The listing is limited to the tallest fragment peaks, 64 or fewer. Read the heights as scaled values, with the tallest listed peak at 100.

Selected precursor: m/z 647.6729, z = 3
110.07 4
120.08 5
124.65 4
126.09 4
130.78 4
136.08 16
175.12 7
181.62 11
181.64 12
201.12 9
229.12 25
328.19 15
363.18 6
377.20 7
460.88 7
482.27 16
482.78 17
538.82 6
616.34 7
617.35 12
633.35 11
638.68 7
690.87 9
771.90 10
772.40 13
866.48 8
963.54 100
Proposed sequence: IDVAYDSTIPLHQEALR
Probability correct: 0.99
Monoisotopic mass: 1940.0003 Da | Mass error: -1.8 ppm | Bond coverage: 9 of 16 | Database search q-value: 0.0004 | Precursor neutral mass: 1939.997 Da
Identified fragments: 110.07: imm(H), 136.08: imm(Y), 175.12: y1, 201.12: a2, 229.12: b2, 328.19: b3, 377.20: y6 2+, 482.27: y8 2+, 482.78: y8 2+ isotope, 538.82: y9 2+, 616.34: y5, 771.90: y13 2+, 772.40: y13 2+ isotope, 866.48: y7, 963.54: y8

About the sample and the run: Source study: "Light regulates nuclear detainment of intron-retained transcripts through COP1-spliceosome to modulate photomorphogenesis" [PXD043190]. The sample comes from Arabidopsis thaliana. Sample details: genotype: DCS3 overexpression (HA tag); treatment: immunoprecipitation bait DCS3 (HA tag). Enzymatic digestion was performed using trypsin. Mass spectrometer: Orbitrap Fusion. Fragmentation method: HCD.